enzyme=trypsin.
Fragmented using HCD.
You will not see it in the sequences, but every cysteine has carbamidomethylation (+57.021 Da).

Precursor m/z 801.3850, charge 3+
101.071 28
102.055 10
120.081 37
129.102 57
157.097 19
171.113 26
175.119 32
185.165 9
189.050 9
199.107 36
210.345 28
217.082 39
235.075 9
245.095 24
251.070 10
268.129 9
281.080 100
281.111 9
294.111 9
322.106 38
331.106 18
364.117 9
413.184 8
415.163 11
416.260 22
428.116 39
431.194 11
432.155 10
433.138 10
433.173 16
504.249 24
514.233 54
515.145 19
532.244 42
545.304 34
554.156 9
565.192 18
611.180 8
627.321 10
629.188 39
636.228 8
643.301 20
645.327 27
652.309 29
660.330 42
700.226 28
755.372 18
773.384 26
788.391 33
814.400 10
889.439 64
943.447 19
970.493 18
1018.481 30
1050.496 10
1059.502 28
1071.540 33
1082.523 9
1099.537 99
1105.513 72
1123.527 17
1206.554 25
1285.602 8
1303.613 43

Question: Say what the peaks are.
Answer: 175.12 = y1 | 416.26 = y3 | 545.30 = y4 | 660.33 = y5 | 788.39 = y6 | 889.44 = y7 | 1018.48 = y8 | 1105.51 = y9 | 1206.55 = y10 | 1303.61 = y11 | 652.31 = y11²⁺ | 1059.50 = y18²⁺ | 1123.53 = y19²⁺ | 157.10 = b2 | 970.49 = b9 | 1099.54 = b10 | 1050.50 = b19²⁺ | 643.30 = y5-NH3 | 1285.60 = y11-H2O | 268.13 = b3-NH3 | 129.10 = a2 | 1071.54 = a10 | 171.11 = int. LG | 199.11 = int. PT | 217.08 = int. SE | 101.07 = immonium Q | 102.06 = immonium E

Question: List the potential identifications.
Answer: GVQEERLGTEPTSETQDELQR (confidence 99%)

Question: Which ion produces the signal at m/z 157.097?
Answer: The peak at m/z 157.097 belongs to b2, i.e. the first 2 residues (GV), charge 1+.